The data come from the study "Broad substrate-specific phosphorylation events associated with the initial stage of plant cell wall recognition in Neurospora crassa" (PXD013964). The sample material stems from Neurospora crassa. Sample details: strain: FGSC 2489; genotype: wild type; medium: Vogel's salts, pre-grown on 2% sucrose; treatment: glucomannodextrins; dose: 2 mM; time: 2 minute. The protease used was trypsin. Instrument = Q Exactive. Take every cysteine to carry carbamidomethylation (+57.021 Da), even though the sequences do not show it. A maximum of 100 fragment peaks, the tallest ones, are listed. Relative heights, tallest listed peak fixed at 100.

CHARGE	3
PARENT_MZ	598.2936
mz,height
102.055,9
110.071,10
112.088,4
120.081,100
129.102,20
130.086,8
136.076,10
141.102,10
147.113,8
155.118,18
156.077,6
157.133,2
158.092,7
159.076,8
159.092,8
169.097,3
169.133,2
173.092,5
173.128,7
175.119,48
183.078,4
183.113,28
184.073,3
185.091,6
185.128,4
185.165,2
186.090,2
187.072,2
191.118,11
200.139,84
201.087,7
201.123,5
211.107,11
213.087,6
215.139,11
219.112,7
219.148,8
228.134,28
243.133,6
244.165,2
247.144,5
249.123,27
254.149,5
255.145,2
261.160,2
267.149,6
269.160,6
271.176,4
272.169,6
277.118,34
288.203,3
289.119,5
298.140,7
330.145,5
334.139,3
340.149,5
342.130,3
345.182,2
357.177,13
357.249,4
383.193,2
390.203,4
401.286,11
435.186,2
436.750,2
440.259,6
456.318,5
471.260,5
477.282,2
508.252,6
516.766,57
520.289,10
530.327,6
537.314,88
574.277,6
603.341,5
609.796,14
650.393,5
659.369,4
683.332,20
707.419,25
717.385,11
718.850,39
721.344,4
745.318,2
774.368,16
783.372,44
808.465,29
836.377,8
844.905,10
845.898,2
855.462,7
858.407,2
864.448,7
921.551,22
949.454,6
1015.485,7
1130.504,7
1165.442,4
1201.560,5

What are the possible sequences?
1. NLEAFADCGREELIR - 99%

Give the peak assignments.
[(175.119, "y1"), (288.203, "y2"), (401.286, "y3"), (530.327, "y4"), (659.369, "y5"), (436.750, "y7 2+"), (516.766, "y8 2+"), (574.277, "y9 2+"), (609.796, "y10 2+"), (683.332, "y11 2+"), (718.850, "y12 2+"), (783.372, "y13 2+"), (228.134, "b2"), (357.177, "b3"), (158.092, "y1-NH3"), (271.176, "y2-NH3"), (855.462, "y7-NH3"), (508.252, "y8-NH3 2+"), (1201.560, "y10-NH3"), (774.368, "y13-H2O 2+"), (211.107, "b2-NH3"), (340.149, "b3-NH3"), (200.139, "a2"), (159.076, "internal AD-CO"), (173.092, "internal EA-CO"), (183.078, "internal EA-H2O"), (187.072, "internal AD"), (191.118, "internal AF-CO"), (201.087, "internal EA"), (215.139, "internal LE-CO"), (219.112, "internal AF"), (243.133, "internal LE"), (334.139, "internal FAD"), (102.055, "imm(E)"), (112.088, "imm(R-NH3)"), (120.081, "imm(F)")]

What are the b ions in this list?
b2 and b3.

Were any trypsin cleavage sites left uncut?
1, located after R10.

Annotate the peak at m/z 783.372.
Peak m/z 783.372 -> y13 2+: the last 13 residues (EAFADCGREELIR), charge 2+.

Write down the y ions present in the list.
y1, y2, y3, y4, y5, y7, y8, y9, y10, y11, y12 and y13.